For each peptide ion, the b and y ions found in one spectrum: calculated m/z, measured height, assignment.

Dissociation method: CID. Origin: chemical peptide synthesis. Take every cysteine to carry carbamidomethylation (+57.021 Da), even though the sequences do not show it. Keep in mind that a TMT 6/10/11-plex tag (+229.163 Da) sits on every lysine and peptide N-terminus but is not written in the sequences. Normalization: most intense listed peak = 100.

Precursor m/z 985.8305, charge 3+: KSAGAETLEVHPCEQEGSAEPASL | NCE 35
387.224 7 y4
673.390 3 b9²⁺
722.924 4 b10²⁺
731.357 1 y8
791.454 5 b11²⁺
839.980 1 b12²⁺
919.995 1 b13²⁺
926.923 2 y17²⁺
1048.546 3 b15²⁺
1113.067 6 b16²⁺
1141.516 2 y22²⁺
1185.094 3 b18²⁺
1220.613 12 b19²⁺
1277.531 2 y12
1285.134 100 b20²⁺
1369.179 1 b22²⁺
1374.584 2 y13
1444.841 1 b10

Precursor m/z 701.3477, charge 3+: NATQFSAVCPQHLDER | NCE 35
304.162 28 y2
335.169 2 y5²⁺
415.250 2 b2
419.188 2 y3
447.725 8 y7²⁺
516.298 4 b3
527.740 7 y8²⁺
532.273 4 y4
577.275 3 y9²⁺
612.793 2 y10²⁺
644.357 16 b4
656.309 3 y11²⁺
669.331 8 y5
785.885 6 b12²⁺
791.425 5 b5
797.390 2 y6
842.427 6 b13²⁺
878.457 4 b6
879.915 2 y15²⁺
894.443 41 y7
899.941 100 b14²⁺
949.494 13 b7
964.462 6 b15²⁺
1048.562 13 b8
1054.474 16 y8
1153.542 5 y9
1208.593 6 b9
1224.579 1 y10

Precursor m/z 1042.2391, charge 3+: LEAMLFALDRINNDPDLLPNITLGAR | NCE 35
472.297 6 b2
543.334 4 b3
674.374 6 b4
695.392 2 b10²⁺
787.459 8 b5
841.489 12 y8
865.977 4 b13²⁺
934.527 6 b6
946.521 12 y17²⁺
954.573 2 y9
1005.564 4 b7
1029.530 6 b16²⁺
1060.577 2 y19²⁺
1067.657 29 y10
1086.072 4 b17²⁺
1096.095 2 y20²⁺
1118.648 2 b8
1142.614 6 b18²⁺
1169.629 2 y21²⁺
1226.171 4 y22²⁺
1233.675 10 b9
1279.737 100 y12
1291.692 4 y23²⁺
1327.210 8 y24²⁺
1391.731 4 y25²⁺
1475.799 4 b25²⁺

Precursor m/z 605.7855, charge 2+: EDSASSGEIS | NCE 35
219.134 11 y2
474.240 11 b2
492.230 4 y5
561.272 4 b3
579.262 7 y6
632.309 19 b4
719.341 15 b5
806.373 7 b6
992.437 100 b8

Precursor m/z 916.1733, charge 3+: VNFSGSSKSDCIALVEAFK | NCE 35
329.239 11 b1
376.276 28 y1
443.282 27 b2
468.292 2 y6²⁺
523.344 20 y2
560.352 3 y8²⁺
590.350 5 b3
594.381 26 y3
633.366 11 b8²⁺
677.382 8 b4
723.424 41 y4
734.403 100 b5
741.397 1 y11²⁺
814.411 15 b11²⁺
821.435 7 b6
822.492 35 y5
870.953 39 b12²⁺
906.472 37 b13²⁺
908.468 2 b7
935.576 17 y6
963.014 26 b14²⁺
963.542 34 y13²⁺
1006.613 24 y7
1007.058 13 y14²⁺
1012.548 40 b15²⁺
1035.569 11 y15²⁺
1077.069 33 b16²⁺
1079.085 10 y16²⁺
1112.588 36 b17²⁺
1119.698 4 y8
1152.619 4 y17²⁺
1186.122 8 b18²⁺
1209.641 24 y18²⁺
1265.725 2 b8
1279.728 25 y9
1394.755 2 y10
1481.787 4 y11

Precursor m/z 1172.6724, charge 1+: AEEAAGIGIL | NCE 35
430.250 5 b2
543.350 2 y6
559.292 11 b3
630.330 13 b4
701.367 20 b5
758.388 34 b6
871.472 55 b7
872.472 6 y9
928.494 54 b8
1041.578 100 b9

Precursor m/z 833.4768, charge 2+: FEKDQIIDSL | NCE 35
377.239 1 b1
506.281 2 b2
553.816 12 b5²⁺
610.358 23 b6²⁺
666.900 22 b7²⁺
688.388 3 y6
724.414 100 b8²⁺
767.930 16 b9²⁺
978.566 9 b4
1160.672 2 y8
1219.709 2 b6
1289.715 1 y9

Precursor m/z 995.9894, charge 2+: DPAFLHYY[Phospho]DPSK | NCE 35
345.197 19 b1
376.276 13 y1
442.250 2 b2
463.308 3 y2
513.287 5 b3
560.361 100 y3
609.773 4 y7²⁺
660.355 13 b4
666.315 2 y8²⁺
675.387 3 y4
739.850 1 y9²⁺
773.440 19 b5
775.368 6 y10²⁺
823.895 44 y11²⁺
910.498 15 b6
918.417 13 y5
1073.562 7 b7
1081.480 12 y6
1218.539 17 y7
1316.591 2 b8
1331.623 6 y8
1431.618 70 b9
1478.692 4 y9
1549.729 3 y10
1615.703 2 b11
1646.782 29 y11

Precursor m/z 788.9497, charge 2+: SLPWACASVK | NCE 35
317.202 29 b1
376.276 21 y1
430.286 42 b2
475.344 8 y2
527.339 2 b3
562.376 15 y3
574.310 5 y8²⁺
630.852 3 y9²⁺
633.413 13 y4
713.418 16 b4
793.444 10 y5
864.481 24 y6
944.486 7 b6
1015.523 6 b7
1050.560 8 y7
1102.555 7 b8
1147.613 100 y8
1201.624 7 b9
1260.697 7 y9

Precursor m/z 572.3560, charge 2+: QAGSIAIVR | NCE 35
175.119 28 y1
229.658 35 y4²⁺
274.187 6 y2
329.716 4 y6²⁺
358.229 67 b1
387.271 4 y3
429.266 26 b2
458.309 9 y4
486.287 11 b3
658.425 11 y6
686.403 35 b5
715.446 45 y7
757.441 90 b6
786.483 100 y8
870.525 76 b7
969.593 57 b8

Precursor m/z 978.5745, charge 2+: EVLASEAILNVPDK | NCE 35
359.213 10 b1
376.276 43 y1
458.281 14 b2
491.303 2 y2
571.365 20 b3
588.355 100 y3
642.402 22 b4
687.424 21 y4
693.396 1 y11²⁺
729.434 11 b5
801.467 35 y5
858.477 26 b6
914.551 43 y6
929.514 45 b7
1027.635 16 y7
1042.598 55 b8
1098.672 17 y8
1155.682 38 b9
1227.715 7 y9
1269.725 33 b10
1314.747 17 y10
1368.794 72 b11
1385.784 13 y11
1498.868 8 y12
1580.873 16 b13
1597.936 4 y13